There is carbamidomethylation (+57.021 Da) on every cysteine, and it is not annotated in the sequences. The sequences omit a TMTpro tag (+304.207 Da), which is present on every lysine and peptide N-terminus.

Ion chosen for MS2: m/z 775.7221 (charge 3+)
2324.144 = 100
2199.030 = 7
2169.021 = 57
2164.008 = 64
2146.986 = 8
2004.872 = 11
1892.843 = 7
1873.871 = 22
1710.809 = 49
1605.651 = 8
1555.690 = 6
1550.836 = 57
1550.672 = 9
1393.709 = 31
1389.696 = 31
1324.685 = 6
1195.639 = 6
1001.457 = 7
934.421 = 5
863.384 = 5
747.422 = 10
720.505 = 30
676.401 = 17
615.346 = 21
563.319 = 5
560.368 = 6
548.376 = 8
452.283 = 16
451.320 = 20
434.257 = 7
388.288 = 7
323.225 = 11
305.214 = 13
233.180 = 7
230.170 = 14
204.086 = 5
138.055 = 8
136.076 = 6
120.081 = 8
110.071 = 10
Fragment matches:
mz,ion
120.081,immonium F
136.076,immonium Y
305.214,cleaved tag
451.320,y1
452.283,b1
615.346,b2
720.505,y3
1195.639,y7
1324.685,y8
1605.651,b10
1710.809,y11
1873.871,y12
Top hit: FYPCEECAEDIRK
ID confidence: 99%
PTMs: only the fixed ones; Chemical formula: C89[13C]14H159N21[15N]4O31S2; Precursor error: +0.8 ppm; Backbone bonds with an ion: 6 of 12

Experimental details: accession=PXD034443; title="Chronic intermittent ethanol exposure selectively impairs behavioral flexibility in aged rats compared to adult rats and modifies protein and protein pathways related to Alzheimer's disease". The sample was obtained from Rattus norvegicus. Protease used: trypsin. Spectra were acquired on Q Exactive HF.